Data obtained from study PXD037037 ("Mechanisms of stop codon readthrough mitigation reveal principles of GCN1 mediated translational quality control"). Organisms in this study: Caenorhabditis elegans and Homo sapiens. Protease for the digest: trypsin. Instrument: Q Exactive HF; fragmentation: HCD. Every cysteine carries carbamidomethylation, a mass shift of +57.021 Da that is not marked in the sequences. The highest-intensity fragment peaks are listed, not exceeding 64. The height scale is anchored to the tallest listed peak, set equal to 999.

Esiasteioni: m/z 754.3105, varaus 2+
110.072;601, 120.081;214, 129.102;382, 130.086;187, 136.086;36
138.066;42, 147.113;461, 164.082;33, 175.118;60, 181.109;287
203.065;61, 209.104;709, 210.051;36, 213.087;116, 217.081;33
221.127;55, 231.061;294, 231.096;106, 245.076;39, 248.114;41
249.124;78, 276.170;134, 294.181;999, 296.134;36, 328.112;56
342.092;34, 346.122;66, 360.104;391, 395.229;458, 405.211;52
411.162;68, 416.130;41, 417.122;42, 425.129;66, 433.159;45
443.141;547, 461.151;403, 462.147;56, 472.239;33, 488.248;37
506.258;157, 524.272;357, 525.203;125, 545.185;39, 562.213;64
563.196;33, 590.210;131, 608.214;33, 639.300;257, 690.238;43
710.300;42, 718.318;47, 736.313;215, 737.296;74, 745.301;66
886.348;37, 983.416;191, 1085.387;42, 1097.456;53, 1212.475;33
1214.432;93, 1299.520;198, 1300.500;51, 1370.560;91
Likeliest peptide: HASDNPSCSEEFK, confident
Chemical formula: C61H90N18O25S | Share of listed intensity explained: 56% | Bond coverage: 10 of 12 | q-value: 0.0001
Annotation:
147.113	y1+
294.181	y2+
639.300	y5+
886.348	y7+
983.416	y8+
1097.456	y9+
1212.475	y10+
1299.520	y11+
1370.560	y12+
209.104	b2+
296.134	b3+
411.162	b4+
525.203	b5+
1085.387	b10+
1214.432	b11+
129.102	y1-H2O+
130.086	y1-NH3+
276.170	y2-H2O+
405.211	y3-H2O+
181.109	a2+
745.301	p-H2O++
203.065	int(SD)
217.081	int(SE)
328.112	int(SEE-H2O)
346.122	int(SEE)
690.238	int(PSCSEE)
110.072	imm(H)
120.081	imm(F)